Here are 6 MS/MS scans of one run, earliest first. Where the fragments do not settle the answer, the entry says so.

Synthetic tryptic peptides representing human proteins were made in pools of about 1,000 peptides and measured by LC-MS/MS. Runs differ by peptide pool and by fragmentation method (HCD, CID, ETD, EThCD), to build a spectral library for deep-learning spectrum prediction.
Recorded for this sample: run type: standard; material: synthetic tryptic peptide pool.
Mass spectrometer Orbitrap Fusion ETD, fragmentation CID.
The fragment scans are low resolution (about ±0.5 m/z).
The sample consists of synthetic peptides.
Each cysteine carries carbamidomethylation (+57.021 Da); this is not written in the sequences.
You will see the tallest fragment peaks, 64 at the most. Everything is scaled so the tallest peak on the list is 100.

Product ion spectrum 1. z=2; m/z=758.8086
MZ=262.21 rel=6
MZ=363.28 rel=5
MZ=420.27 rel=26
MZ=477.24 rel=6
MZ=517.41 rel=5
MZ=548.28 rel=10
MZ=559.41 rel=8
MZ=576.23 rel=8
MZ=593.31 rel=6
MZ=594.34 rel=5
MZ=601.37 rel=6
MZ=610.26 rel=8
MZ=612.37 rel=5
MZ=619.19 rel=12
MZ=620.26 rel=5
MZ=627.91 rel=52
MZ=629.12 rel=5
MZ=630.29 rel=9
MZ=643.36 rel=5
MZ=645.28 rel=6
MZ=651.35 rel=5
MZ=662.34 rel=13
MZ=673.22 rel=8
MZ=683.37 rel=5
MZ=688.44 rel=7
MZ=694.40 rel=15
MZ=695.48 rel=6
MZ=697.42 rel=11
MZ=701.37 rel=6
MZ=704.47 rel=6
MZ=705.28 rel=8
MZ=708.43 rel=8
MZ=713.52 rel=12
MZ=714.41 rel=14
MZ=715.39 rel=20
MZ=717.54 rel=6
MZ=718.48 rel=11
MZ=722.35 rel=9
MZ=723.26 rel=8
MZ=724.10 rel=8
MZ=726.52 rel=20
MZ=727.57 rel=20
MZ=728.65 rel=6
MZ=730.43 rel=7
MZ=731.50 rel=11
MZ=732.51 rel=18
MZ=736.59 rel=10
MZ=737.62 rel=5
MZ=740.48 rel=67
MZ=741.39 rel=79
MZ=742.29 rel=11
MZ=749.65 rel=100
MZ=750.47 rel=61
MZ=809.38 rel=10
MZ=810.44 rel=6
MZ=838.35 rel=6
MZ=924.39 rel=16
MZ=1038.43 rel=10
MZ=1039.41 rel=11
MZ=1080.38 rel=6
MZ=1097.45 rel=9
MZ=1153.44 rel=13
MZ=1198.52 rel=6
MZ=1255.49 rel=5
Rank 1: DFTNN(deam)DM(ox)NQGTSR
Confidence: 0.50
Not ruled out: DFTN(deam)NDM(ox)NQGTSR (prob. 0.45)
Neutral mass: 1515.603 Da
Ion assignments under the best match: y2 (262.21) | y3 (363.28) | y4 (420.27) | y5 (548.28) | b5-NH3 (576.23) | b5 (593.31) | y11(2+) (627.91) | y6-NH3 (645.28) | y6 (662.34) | y12(2+) (701.37) | precursor-H2O(2+) (749.65) | y7 (809.38) | y7 iso1 (810.44) | b7-NH3 (838.35) | y8 (924.39) | y9 (1039.41) | b9-NH3 (1080.38) | b9 (1097.45) | y10 (1153.44) | b11 (1255.49)

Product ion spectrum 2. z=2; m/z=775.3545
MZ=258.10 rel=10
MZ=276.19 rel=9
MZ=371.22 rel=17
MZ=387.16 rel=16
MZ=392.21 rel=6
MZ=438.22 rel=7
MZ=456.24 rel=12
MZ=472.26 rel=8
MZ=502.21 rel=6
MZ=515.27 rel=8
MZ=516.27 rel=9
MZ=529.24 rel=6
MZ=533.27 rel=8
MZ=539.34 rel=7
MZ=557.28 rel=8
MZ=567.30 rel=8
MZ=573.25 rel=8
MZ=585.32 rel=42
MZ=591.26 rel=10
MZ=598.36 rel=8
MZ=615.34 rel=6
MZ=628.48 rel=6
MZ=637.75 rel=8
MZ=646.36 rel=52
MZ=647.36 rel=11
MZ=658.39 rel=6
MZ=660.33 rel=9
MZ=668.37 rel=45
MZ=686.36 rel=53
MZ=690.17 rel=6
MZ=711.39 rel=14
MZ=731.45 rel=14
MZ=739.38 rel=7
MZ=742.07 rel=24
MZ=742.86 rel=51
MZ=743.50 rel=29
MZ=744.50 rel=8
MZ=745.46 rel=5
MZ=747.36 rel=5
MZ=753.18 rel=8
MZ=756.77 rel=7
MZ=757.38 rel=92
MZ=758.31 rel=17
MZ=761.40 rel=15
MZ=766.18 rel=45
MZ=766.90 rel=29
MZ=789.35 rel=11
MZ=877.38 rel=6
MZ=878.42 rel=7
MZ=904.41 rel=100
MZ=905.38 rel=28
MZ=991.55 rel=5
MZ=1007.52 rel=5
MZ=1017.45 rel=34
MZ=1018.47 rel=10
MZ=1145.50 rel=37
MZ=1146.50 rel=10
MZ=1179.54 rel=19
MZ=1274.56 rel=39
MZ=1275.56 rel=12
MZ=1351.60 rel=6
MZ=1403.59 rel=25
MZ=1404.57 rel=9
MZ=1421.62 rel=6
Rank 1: (ac)-RGDTSTEDIQEEK
Confidence: 0.85
Not ruled out: none
Neutral mass: 1548.694 Da
Ion assignments: y2-H2O (258.10) | y2 (276.19) | b3 (371.22) | y3-H2O (387.16) | b4 (472.26) | y4-H2O (515.27) | y4-NH3 (516.27) | y4 (533.27) | b10(2+) (573.25) | y5-H2O (628.48) | b11(2+) (637.75) | y5 (646.36) | y5 iso1 (647.36) | b6 (660.33) | y6 (761.40) | precursor-H2O(2+) (766.18) | b7 (789.35) | b8 (904.41) | b8 iso1 (905.38) | y8 (991.55) | b9 (1017.45) | b9 iso1 (1018.47) | b10 (1145.50) | b10 iso1 (1146.50) | y10 (1179.54) | b11 (1274.56) | b11 iso1 (1275.56) | y12 (1351.60) | b12 (1403.59) | b12 iso1 (1404.57)

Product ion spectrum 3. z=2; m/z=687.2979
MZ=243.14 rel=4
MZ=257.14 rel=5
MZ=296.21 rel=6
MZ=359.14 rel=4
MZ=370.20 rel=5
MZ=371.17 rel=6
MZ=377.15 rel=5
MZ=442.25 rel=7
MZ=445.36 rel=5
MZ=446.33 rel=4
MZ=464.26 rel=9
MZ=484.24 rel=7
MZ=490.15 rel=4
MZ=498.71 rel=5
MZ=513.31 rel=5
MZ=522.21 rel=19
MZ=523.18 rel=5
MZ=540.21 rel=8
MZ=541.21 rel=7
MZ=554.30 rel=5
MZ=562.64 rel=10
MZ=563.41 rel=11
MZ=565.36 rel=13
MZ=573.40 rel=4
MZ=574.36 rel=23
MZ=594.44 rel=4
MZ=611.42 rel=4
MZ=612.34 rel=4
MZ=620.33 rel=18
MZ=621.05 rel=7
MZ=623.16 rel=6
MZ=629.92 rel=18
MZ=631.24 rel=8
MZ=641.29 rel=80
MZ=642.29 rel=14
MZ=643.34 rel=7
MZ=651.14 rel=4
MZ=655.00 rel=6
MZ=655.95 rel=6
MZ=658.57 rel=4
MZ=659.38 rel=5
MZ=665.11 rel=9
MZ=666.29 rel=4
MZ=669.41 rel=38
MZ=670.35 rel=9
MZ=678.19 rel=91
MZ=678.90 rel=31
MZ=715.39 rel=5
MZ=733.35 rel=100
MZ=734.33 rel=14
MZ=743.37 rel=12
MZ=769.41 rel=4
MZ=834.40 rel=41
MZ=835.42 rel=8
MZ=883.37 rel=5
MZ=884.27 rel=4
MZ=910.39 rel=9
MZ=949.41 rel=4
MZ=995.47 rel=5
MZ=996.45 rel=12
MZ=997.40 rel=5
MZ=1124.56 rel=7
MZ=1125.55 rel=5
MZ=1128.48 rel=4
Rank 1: E(-h2o)DPTDTPATDSSR
Confidence: 0.55
Not ruled out: ED(-h2o)PTDTPATDSSR (prob. 0.35)
Neutral mass: 1372.581 Da
Ion assignments under the best match: a3 (296.21) | y4 (464.26) | b5-H2O (522.21) | b5 (540.21) | y5 (565.36) | y11(2+) (574.36) | b6-H2O (623.16) | b6 (641.29) | b6 iso1 (642.29) | precursor-H2O(2+) (678.19) | y7-H2O (715.39) | y7 (733.35) | y7 iso1 (734.33) | y8 (834.40) | y8 iso1 (835.42) | b9 (910.39) | y9 (949.41)

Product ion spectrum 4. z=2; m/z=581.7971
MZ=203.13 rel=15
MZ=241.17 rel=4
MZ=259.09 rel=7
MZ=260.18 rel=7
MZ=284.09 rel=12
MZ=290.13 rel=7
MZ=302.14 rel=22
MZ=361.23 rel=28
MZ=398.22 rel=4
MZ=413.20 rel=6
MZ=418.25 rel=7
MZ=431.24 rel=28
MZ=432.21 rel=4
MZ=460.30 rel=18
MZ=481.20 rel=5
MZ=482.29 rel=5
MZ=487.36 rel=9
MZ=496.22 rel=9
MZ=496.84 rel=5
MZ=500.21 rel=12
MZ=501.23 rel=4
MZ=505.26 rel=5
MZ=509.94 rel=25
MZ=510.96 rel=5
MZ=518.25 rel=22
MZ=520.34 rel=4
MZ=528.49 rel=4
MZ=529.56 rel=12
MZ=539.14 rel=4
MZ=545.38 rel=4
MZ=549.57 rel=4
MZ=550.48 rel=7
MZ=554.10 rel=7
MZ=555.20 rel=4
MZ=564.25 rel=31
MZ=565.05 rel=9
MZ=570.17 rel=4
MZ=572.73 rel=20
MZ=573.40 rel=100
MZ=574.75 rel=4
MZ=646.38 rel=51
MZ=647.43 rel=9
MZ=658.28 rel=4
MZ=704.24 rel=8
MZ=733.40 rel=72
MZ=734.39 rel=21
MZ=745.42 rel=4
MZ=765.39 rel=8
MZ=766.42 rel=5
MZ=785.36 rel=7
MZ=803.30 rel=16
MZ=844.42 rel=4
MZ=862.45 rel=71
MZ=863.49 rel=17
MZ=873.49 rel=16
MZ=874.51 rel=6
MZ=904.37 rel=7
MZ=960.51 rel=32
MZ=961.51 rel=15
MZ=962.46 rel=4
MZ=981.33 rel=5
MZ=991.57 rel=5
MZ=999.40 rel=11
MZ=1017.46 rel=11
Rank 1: SGPGVM(ox)LSKSPS
Confidence: 0.98
Not ruled out: none
Neutral mass: 1161.580 Da; Peptide ends: one end was not made by the enzyme
Ion assignments: y2 (203.13) | y3 (290.13) | b5 (398.22) | y4 (418.25) | y5-H2O (487.36) | y5 (505.26) | y10(2+) (509.94) | b11(2+) or y11-H2O(2+) (529.56) | b6 (545.38) | precursor-H2O(2+) (572.73) | b7 (658.28) | b8 (745.42) | y7 (765.39) | b9 (873.49) | b9 iso1 (874.51) | y9-NH3 (904.37) | b10 (960.51) | b10 iso1 (961.51)

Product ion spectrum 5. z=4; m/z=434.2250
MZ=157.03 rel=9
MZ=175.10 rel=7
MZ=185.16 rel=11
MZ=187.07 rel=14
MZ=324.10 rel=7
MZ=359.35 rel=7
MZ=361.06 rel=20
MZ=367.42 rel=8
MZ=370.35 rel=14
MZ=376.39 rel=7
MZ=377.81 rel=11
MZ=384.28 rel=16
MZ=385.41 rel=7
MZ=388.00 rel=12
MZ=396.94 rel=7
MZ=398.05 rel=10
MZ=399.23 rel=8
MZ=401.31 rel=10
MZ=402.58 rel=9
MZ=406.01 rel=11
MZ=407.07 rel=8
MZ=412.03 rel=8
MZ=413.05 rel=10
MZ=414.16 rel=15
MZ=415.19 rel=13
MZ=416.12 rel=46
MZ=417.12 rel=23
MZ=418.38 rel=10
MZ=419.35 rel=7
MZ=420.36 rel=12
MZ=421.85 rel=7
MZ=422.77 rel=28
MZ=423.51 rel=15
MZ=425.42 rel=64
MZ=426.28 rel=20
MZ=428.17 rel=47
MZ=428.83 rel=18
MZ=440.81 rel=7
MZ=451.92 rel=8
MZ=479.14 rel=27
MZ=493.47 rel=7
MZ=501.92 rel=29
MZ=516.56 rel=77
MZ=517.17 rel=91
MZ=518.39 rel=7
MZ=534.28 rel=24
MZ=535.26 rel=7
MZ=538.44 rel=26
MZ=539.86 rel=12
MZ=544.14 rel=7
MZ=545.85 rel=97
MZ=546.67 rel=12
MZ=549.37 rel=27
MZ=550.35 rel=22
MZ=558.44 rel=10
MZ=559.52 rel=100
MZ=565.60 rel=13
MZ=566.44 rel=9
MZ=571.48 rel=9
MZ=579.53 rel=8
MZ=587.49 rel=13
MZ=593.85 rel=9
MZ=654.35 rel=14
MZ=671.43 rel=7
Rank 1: not identified
Neutral mass: 1732.871 Da

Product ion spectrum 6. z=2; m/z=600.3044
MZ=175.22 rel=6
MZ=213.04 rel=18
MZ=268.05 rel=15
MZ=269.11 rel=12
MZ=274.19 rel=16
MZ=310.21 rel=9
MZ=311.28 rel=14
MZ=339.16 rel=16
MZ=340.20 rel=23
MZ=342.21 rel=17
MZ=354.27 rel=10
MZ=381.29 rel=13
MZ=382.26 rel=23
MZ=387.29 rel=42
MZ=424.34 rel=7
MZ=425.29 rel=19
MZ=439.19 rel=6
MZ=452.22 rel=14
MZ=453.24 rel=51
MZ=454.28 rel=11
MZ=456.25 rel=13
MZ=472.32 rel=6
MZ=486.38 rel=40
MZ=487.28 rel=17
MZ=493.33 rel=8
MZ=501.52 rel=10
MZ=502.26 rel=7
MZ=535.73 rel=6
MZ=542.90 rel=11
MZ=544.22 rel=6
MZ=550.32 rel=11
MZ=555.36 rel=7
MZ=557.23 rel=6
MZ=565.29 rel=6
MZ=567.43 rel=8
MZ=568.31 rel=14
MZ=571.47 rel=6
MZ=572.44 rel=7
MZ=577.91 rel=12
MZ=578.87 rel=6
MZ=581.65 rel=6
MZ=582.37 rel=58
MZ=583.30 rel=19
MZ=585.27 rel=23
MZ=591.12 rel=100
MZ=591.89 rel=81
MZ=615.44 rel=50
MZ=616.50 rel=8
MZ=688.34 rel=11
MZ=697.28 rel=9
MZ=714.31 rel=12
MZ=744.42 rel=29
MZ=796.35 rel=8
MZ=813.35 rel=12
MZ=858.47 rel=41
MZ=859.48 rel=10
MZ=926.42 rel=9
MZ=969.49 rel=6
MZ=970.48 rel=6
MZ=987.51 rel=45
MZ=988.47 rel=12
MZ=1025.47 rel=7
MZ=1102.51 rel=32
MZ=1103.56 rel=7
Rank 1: PDENEEVIVR
Confidence: 0.99
Not ruled out: none
Neutral mass: 1198.594 Da; Peptide ends: one end was not made by the enzyme
Ion assignments: y1 (175.22) | b2 (213.04) | y2 (274.19) | b3 (342.21) | y3 (387.29) | b4-NH3 (439.19) | b4 (456.25) | y4 (486.38) | y4 iso1 (487.28) | y9-H2O(2+) (542.90) | a5 (557.23) | b5 (585.27) | precursor-H2O(2+) (591.12) | y5 (615.44) | y5 iso1 (616.50) | b6-NH3 (697.28) | b6 (714.31) | y6 (744.42) | b7-NH3 (796.35) | b7 (813.35) | y7 (858.47) | y7 iso1 (859.48) | b8 (926.42) | y8-H2O (969.49) | y8-NH3 (970.48) | y8 (987.51) | y8 iso1 (988.47) | b9 (1025.47) | y9 (1102.51) | y9 iso1 (1103.56)